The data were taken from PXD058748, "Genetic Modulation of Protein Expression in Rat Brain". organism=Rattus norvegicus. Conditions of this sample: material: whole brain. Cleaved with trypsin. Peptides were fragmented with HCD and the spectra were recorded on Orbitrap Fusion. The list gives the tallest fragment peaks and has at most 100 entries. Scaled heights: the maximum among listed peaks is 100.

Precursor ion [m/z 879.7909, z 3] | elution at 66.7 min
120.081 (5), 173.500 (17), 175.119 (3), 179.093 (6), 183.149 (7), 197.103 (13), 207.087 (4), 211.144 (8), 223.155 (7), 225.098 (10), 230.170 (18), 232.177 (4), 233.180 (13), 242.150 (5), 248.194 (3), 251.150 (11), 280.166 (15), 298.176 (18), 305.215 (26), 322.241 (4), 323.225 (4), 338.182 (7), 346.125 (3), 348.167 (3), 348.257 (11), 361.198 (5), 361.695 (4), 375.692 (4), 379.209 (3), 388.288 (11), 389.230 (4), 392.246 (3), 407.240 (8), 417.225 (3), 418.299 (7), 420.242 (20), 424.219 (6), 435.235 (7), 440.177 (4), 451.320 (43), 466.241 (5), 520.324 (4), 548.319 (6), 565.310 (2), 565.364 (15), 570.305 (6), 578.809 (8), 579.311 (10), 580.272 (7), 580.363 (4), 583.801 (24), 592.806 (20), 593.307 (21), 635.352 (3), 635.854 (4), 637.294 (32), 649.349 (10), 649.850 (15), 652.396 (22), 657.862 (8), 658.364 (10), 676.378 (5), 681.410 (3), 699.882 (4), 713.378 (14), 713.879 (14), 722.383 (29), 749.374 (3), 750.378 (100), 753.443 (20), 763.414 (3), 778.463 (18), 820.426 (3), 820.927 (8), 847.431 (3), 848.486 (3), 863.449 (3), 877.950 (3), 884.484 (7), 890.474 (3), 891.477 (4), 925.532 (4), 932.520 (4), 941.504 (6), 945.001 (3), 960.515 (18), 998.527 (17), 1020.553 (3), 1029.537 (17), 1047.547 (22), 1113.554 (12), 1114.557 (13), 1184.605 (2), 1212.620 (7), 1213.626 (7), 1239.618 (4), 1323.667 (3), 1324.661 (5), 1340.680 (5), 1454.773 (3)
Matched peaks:
- int. IP-CO, 183.149
- int. SH-CO, 197.103
- int. SH-H2O, 207.087
- int. IP, 211.144
- int. HL-CO, 223.155
- int. SH, 225.098
- int. LQ, 242.150
- int. HL, 251.150
- int. PLS-H2O, 280.166
- int. PLS, 298.176
- tag ion, 305.215
- int. LSH, 338.182
- int. HLQ, 379.209
- a1, 392.246
- b1, 420.242
- int. PLSH, 435.235
- y1, 451.320
- int. SHLQ, 466.241
- int. PLSHL, 548.319
- y2, 565.364
- b2, 580.272
- b8-H2O²⁺, 583.801
- b8²⁺, 592.806
- b8²⁺ isotope, 593.307
- b3, 637.294
- b9²⁺, 649.349
- b9²⁺ isotope, 649.850
- y3, 652.396
- int. PLSHLQ, 676.378
- b10²⁺, 713.378
- b10²⁺ isotope, 713.879
- a4, 722.383
- b4, 750.378
- y4, 753.443
- b12²⁺, 820.426
- b5, 847.431
- y5, 884.484
- a6, 932.520
- y6, 941.504
- b6, 960.515
- y7, 998.527
- y17-H2O²⁺, 1020.553
- b7, 1047.547
- y8, 1113.554
- y8 isotope, 1114.557
- b8, 1184.605
- y9, 1212.620
- y9 isotope, 1213.626
- y10, 1340.680
Top hit: [TMTpro]-DC[Carbamidomethyl]GIPLSHLQVDGGMTSNK[TMTpro]
Conf.: 99%
Competing matches: none
Chemical formula: C99[13C]14H187N27[15N]4O36S2 | Share of listed intensity explained: 70% | Cleavages seen: 18 of 18 | Protein's organism: Rattus norvegicus | Observed mass: 2636.351 Da | Order taken from the database: none